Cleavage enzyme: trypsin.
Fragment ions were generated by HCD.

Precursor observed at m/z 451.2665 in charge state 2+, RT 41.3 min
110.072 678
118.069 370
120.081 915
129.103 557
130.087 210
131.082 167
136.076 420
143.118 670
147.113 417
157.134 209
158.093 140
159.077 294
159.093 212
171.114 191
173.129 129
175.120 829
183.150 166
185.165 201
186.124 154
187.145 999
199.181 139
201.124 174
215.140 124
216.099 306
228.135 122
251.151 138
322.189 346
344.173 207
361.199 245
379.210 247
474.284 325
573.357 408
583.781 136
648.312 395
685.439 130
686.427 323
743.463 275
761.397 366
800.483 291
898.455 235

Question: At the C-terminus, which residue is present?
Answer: R (arginine).

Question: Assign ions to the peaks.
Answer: y1+ +R (175.120); y2+ +W (361.199); y3+ +I (474.284); y4+ +V (573.357); y6+ +GL (743.463); y7+ +G (800.483); b2+ +TG (159.077); b3+ +G (216.099); y1-NH3+ (158.093); y2-NH3+ (344.173); a2+ (131.082); internal-GGL (228.135); Imm-W (159.093)

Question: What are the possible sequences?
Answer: TGGLVIWR
Match probability: 99%

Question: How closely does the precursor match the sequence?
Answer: From the calculated m/z, 451.2663, an error of +0.3 ppm follows.

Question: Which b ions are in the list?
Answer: b2 and b3.

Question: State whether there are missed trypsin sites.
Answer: The peptide contains none.